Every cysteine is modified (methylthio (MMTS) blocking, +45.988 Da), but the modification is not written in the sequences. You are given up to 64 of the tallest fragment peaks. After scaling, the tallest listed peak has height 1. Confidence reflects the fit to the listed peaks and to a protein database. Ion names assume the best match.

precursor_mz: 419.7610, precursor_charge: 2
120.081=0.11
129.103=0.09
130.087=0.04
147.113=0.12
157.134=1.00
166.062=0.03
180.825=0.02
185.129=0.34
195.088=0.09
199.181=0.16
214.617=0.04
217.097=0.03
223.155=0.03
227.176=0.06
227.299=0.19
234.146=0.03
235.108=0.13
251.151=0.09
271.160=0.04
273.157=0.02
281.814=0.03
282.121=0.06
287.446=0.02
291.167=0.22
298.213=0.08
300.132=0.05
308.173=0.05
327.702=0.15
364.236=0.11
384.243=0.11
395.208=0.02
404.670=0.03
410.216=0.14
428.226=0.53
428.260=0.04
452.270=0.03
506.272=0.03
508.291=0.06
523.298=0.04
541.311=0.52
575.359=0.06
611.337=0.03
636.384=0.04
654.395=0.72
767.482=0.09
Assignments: 129.10 [y1-H2O] | 130.09 [y1-NH3] | 147.11 [y1] | 157.13 [a2] | 185.13 [b2] | 195.09 [internal HG] | 199.18 [internal LI-CO] | 214.62 [y4^2] | 223.16 [internal IH-CO] | 227.18 [internal LI] | 234.15 [y2] | 251.15 [internal IH] | 271.16 [y5^2] | 273.16 [y3-H2O] | 282.12 [internal HGS] | 291.17 [y3] | 298.21 [b3] | 308.17 [internal IHG] | 327.70 [y6^2] | 364.24 [internal IIH] | 384.24 [y7^2] | 395.21 [internal IHGS] | 410.22 [y4-H2O] | 428.23 [y4] | 523.30 [y5-H2O] | 541.31 [y5] | 636.38 [y6-H2O] | 654.40 [y6] | 767.48 [y7]
Shortlist:
- ALIIHGSK [0.99]
Molecular formula: C38H67N11O10; Calculated mass: 837.5072 Da; Bonds covered: 7 of 7; Neutral mass: 837.507 Da; Residues the ladder does not order: none

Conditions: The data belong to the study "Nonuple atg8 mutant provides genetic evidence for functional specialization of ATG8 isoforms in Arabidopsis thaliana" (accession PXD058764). Biological source: Arabidopsis thaliana. Digestion: trypsin. Instrument: Orbitrap Exploris 480 (fragmentation by HCD).